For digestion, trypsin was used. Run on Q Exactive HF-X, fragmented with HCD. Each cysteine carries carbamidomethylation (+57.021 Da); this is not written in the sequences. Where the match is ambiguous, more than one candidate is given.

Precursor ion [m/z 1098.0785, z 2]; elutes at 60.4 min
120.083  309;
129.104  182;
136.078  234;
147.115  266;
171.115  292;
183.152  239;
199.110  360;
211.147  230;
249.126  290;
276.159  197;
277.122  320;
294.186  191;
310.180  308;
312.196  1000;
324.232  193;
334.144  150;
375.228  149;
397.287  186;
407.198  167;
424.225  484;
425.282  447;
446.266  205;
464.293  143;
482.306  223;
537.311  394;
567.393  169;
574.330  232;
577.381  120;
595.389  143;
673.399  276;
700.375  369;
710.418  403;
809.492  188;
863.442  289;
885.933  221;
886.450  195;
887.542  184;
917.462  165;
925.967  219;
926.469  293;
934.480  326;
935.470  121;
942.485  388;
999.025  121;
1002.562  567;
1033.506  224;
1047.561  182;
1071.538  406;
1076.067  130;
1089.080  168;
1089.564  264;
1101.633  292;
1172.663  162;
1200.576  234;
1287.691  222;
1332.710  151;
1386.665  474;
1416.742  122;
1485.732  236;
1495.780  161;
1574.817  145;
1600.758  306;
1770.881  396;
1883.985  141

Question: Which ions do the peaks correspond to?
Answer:
ion	m/z
b3	312.196
y3	424.225
y10	1386.665
b4	425.282
y8	1071.538
b7	710.418
y14	1770.881
y4	537.311
y15++	942.485
y5	700.375
b2	199.110
y7	934.480
y2	310.180
y12	1600.758
a2	171.115
y6	863.442
y1	147.115
parent-NH3++	1089.564
int PI-CO	183.152
y11	1485.732
imm Y	136.078
y9	1200.576
int PI	211.147
b5	482.306
y14++	885.933
int PIL	324.232
b3-H2O	294.186
b8	809.492
a4	397.287
y17++	1047.561
y1-H2O	129.104
a6	567.393
parent-H2O++	1089.080
y3-NH3	407.198
b13	1495.780
b12	1332.710
b6	595.389
b5-H2O	464.293
y16++	999.025
b6-H2O	577.381

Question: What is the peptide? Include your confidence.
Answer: TPILGLDVWEHAYYLNYK
Posterior probability: 99%

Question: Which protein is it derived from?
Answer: Superoxide dismutase (CKN69_12315, A0A2R8A1D1, Carnobacterium divergens), residues 158 to 175 (other genes whose proteins hold it: 2).

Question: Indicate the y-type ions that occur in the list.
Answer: y1, y2, y3, y4, y5, y6, y7, y8, y9, y10, y11, y12, y14, y15, y16 and y17.

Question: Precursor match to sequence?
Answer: Error in ppm: +14.8 (calculated m/z 1098.0622).